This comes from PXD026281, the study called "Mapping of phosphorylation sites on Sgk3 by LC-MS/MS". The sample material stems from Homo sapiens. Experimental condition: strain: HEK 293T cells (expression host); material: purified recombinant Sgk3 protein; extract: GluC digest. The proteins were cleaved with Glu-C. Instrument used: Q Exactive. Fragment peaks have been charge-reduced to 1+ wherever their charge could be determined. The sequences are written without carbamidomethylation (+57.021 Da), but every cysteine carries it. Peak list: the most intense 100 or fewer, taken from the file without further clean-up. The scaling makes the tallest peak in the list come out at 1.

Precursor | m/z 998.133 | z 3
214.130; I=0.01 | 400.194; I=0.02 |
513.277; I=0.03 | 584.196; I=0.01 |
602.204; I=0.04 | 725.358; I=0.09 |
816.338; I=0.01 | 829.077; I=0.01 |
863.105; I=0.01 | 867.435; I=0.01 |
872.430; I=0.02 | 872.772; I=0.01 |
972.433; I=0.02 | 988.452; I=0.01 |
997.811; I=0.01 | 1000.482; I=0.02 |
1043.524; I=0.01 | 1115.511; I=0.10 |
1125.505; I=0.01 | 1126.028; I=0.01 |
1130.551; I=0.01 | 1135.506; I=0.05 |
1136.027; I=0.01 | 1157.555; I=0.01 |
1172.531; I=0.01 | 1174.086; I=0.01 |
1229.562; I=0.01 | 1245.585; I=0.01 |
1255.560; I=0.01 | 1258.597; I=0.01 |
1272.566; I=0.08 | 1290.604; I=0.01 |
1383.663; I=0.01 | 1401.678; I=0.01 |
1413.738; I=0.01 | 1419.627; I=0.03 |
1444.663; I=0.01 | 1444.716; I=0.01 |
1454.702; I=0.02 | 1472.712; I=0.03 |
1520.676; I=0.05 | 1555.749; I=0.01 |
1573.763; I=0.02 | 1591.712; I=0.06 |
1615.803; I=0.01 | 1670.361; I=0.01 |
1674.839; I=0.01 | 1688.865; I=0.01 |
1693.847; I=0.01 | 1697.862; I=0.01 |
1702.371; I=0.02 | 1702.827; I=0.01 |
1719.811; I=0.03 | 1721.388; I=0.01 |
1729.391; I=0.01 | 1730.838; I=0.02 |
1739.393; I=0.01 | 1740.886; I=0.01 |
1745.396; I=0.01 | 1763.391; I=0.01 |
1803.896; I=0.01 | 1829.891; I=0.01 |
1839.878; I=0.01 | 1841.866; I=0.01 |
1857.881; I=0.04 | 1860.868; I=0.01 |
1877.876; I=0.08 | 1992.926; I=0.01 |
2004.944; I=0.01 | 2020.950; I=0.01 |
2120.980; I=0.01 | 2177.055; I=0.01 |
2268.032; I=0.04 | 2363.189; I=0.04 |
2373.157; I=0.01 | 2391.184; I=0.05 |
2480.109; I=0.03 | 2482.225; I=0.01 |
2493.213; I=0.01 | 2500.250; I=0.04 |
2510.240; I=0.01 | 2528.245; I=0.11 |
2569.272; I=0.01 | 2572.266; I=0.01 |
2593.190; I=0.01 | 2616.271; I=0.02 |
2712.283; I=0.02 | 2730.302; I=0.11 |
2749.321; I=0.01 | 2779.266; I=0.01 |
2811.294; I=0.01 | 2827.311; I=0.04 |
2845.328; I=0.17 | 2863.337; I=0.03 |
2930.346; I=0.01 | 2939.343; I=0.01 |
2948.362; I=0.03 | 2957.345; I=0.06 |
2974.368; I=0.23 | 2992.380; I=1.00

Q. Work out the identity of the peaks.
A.
602.204  y5
816.338  y7
972.433  y8
1135.506  y9
1272.566  y10
1419.627  y11
1520.676  y12
1591.712  y13
1719.811  y14
1877.876  y16
2120.980  y18
2268.032  y19
2480.109  y21
2593.190  y22
2779.266  y24
214.130  b2
400.194  b4
513.277  b5
725.358  b7
872.430  b8
1000.482  b9
1115.511  b10
1172.531  b11
1401.678  b13
1472.712  b14
1573.763  b15
1857.881  b17
2020.950  b18
2177.055  b19
2391.184  b21
2528.245  b22
2730.302  b24
2845.328  b25
584.196  y5-H2O
1125.505  y19-H2O++
1255.560  b12-H2O
1383.663  b13-H2O
1454.702  b14-H2O
1555.749  b15-H2O
1702.827  b16-H2O
1839.878  b17-H2O
1130.551  b20-H2O++
2373.157  b21-H2O
2510.240  b22-H2O
2712.283  b24-H2O
2827.311  b25-H2O
1444.716  a14
1829.891  a17
2363.189  a21
2500.250  a22
2992.380  parent

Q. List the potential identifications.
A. GRGELPDFQDGTKATFHYRTLHSDDE (firm, 99%)